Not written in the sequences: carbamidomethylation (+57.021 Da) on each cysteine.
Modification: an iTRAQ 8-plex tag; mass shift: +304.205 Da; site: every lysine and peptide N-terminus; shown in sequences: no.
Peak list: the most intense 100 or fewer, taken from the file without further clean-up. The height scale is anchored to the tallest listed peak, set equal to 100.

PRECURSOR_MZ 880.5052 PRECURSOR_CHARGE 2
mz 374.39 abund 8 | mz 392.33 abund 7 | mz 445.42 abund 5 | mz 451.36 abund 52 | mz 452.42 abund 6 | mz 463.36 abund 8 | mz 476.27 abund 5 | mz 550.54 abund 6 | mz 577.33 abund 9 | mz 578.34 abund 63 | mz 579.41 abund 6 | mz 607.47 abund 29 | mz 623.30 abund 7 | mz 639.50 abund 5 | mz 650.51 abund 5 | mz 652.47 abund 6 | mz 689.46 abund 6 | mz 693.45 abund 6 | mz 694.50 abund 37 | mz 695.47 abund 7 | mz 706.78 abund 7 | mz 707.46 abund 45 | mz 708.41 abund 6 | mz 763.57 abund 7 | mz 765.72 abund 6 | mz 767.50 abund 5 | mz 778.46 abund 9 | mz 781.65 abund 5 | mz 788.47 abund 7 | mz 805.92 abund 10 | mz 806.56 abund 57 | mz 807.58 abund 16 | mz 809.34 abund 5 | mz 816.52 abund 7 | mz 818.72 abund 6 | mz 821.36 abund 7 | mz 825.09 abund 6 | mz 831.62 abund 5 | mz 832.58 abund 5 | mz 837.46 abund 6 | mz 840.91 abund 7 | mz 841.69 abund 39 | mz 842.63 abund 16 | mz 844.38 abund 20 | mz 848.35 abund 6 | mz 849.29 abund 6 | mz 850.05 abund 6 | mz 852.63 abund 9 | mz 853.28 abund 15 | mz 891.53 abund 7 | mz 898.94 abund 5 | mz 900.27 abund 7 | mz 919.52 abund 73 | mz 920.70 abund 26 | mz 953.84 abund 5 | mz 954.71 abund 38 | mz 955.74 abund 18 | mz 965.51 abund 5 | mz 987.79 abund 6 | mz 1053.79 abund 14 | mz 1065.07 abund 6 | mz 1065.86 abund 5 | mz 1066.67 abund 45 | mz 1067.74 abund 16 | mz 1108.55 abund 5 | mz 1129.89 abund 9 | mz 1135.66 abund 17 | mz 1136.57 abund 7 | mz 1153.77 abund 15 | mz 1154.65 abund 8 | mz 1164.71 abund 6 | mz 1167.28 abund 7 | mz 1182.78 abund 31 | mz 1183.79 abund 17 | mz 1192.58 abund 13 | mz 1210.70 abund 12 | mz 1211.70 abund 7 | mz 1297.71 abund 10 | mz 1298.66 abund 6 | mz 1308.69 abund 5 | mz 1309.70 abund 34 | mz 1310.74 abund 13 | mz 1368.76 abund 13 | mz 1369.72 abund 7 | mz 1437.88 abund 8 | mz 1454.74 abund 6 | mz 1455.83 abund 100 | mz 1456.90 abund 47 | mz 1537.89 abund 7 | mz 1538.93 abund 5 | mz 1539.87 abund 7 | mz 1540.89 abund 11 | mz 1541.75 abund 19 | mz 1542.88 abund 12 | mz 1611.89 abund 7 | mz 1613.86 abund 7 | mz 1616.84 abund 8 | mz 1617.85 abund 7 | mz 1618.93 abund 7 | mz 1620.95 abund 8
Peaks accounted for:
y1: 451.36
y3: 607.47
y4: 694.50
y5: 841.69
y6: 954.71
y7: 1053.79
y8: 1182.78
y9: 1297.71
y10: 1368.76
b1: 392.33
b2: 463.36
b3: 578.34
b4: 707.46
b5: 806.56
b6: 919.52
b7: 1066.67
b8: 1153.77
b9: 1210.70
b10: 1309.70
y8-H2O: 1164.71
b2-H2O: 445.42
b4-H2O: 689.46
b5-H2O: 788.47
b8-H2O: 1135.66
a5: 778.46
y1 isotope: 452.42
b3 isotope: 579.41
y4 isotope: 695.47
b4 isotope: 708.41
b5 isotope: 807.58
y5 isotope: 842.63
b6 isotope: 920.70
y6 isotope: 955.74
b7 isotope: 1067.74
b8-H2O isotope: 1136.57
b8 isotope: 1154.65
y8 isotope: 1183.79
b9 isotope: 1211.70
y9 isotope: 1298.66
b10 isotope: 1310.74
y10 isotope: 1369.72
Call: SADEVLFSGVK, probability 99%
Mods: only the fixed ones | Calculated mass: 1758.9977 Da | Share of listed intensity explained: 60% | Measured neutral mass: 1758.996 Da | Residues the ladder does not order: none

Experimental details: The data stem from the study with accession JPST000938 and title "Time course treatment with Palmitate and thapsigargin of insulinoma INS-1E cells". The sample originates from Rattus rattus. Experimental condition: material: INS-1E insulinoma cells; strain: INS-1E. Digestion protease: trypsin. Peptides were fragmented with CID and the spectra were recorded on LTQ Orbitrap Velos. The fragment scans are low resolution (about ±0.5 m/z).